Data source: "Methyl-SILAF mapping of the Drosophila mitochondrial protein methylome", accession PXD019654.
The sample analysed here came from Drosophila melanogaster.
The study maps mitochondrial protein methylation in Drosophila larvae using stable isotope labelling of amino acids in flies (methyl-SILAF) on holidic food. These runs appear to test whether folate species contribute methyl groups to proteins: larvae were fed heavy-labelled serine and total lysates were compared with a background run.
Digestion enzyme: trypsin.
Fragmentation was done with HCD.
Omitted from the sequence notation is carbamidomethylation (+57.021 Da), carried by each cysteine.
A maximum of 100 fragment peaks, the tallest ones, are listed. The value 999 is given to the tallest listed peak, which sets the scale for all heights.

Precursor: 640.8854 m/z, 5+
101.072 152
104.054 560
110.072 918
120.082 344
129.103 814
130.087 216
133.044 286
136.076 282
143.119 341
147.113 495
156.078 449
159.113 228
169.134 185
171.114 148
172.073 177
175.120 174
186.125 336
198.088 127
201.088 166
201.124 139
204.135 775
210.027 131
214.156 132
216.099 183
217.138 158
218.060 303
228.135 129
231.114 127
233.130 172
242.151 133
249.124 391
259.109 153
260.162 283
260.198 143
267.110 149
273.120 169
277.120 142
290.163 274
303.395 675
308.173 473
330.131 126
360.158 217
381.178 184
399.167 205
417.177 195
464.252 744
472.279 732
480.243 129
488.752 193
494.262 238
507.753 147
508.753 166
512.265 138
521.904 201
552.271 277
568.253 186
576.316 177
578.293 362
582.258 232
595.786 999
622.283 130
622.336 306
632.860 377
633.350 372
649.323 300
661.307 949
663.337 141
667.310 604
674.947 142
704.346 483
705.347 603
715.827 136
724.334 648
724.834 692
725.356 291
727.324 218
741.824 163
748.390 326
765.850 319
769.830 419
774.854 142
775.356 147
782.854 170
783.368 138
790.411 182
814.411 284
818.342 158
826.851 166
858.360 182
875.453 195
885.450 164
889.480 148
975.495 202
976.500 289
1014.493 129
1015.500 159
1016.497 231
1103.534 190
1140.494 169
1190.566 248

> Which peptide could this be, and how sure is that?
GLHGFHVHEFGDNTNGCMSSGPHFNPYGK, probability 99%

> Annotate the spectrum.
104.054	Imm-M
110.072	Imm-H
120.082	Imm-F
129.103	y1-18
130.087	y1-17
133.044	Imm-C(cam)
136.076	Imm-Y
143.119	a2
147.113	y1
171.114	b2
172.073	internal NG
186.125	y2-18
198.088	internal NT-18
204.135	y2
216.099	internal NT
218.060	internal GC
249.124	internal EF-28
259.109	internal EF-18
267.110	internal HE
273.120	internal TNG
277.120	internal EF
290.163	b3-18
308.173	b3
464.252	y4
480.243	y8^2
507.753	b9^2
508.753	y9^2
512.265	b5
552.271	y10^2
578.293	y5
595.786	y11^2
649.323	b6
661.307	y12^2
667.310	b12^2
715.827	b13-17^2
724.334	b13^2
724.834	b13^2 13C
725.356	y6
748.390	b7
765.850	b14-18^2
769.830	y14^2
774.854	b14^2
775.356	b14^2 13C
818.342	y22^3
826.851	y15^2
885.450	b8
1014.493	b9
1015.500	b9 13C
1016.497	y9
1103.534	y10
1190.566	y11

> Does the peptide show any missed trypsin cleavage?
None present.